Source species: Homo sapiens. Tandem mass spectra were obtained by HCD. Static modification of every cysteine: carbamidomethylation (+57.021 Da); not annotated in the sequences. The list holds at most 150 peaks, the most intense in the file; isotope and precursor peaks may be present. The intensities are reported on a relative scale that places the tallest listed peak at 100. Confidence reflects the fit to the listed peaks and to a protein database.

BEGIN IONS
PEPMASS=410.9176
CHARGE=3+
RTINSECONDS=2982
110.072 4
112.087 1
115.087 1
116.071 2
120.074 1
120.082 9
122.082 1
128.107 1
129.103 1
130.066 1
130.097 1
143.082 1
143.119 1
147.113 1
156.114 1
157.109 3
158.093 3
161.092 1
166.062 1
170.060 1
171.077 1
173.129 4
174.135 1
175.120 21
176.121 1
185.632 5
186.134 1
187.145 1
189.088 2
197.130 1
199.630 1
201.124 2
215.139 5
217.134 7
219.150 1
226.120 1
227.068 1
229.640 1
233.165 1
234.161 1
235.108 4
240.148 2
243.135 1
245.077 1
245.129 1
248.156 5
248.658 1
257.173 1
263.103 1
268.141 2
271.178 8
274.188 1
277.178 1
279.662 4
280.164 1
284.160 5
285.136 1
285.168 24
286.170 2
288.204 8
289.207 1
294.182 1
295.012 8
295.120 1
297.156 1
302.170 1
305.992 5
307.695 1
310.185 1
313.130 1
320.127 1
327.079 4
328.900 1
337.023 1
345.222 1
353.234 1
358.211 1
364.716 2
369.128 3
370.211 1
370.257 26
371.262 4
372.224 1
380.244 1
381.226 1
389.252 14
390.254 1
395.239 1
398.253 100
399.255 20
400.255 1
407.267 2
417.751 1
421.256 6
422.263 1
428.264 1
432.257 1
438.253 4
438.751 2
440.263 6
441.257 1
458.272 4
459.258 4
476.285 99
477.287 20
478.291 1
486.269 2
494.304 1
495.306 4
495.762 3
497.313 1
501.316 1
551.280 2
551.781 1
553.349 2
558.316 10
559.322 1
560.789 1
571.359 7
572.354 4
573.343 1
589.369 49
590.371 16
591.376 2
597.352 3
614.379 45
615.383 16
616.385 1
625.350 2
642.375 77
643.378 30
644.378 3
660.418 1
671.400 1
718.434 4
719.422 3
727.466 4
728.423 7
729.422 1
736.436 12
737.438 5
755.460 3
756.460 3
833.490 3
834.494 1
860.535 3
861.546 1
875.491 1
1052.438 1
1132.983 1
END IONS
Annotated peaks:
ion	m/z
b3	398.253
y4	476.285
b5	642.375
y5	589.369
a5	614.379
b5 isotope	643.378
a3	370.257
b2	285.168
y1	175.120
b3 isotope	399.255
y4 isotope	477.287
a5 isotope	615.383
y5 isotope	590.371
y3	389.252
y6	736.436
Imm-F	120.082
y2	288.204
y2-NH3	271.178
PF-CO internal	217.134
y5-H2O	571.359
y6 isotope	737.438
TL internal	215.139
b4(2+)	248.156
LST-H2O internal	284.160
a3 isotope	371.262
a6	727.466
y4-NH3	459.258
y6-H2O	718.434
b4	495.306
y4-H2O	458.272
LS-CO internal	173.129
b6	755.460
b5 2nd isotope	644.378
y1-H2O	157.109
y1-NH3	158.093
b6 isotope	756.460
y7	833.490
b2-NH3	268.141
QLPF internal	486.269
b2 isotope	286.170
b5-NH3	625.350
y5 2nd isotope	591.376
ST internal	189.088
LS internal	201.124
y4 2nd isotope	478.291
b3 2nd isotope	400.255
b3(2+)	199.630
a2	257.173
y3 isotope	390.254
b3-NH3	381.226
a5 2nd isotope	616.385
y4-H2O(2+)	229.640
TL-CO internal	187.145
Imm-R-NH3	112.087
b4(2+) isotope	248.658
PF internal	245.129
y7 isotope	834.494
LPF internal	358.211
y3-NH3	372.224
y2 isotope	289.207
b3-H2O	380.244
ST-H2O internal	171.077
y1 isotope	176.121
ST-CO internal	161.092
LST internal	302.170
TL-H2O internal	197.130
Leading candidate: RQLPFLSTLR (99%)
Mods: none; Elemental formula: C56H95N17O14; Calculated monoisotopic mass: 1229.7244 Da; Matched intensity: 83%; Protein's organism: Homo sapiens; Observed mass: 1229.731 Da; Residues the ladder does not order: R1-Q2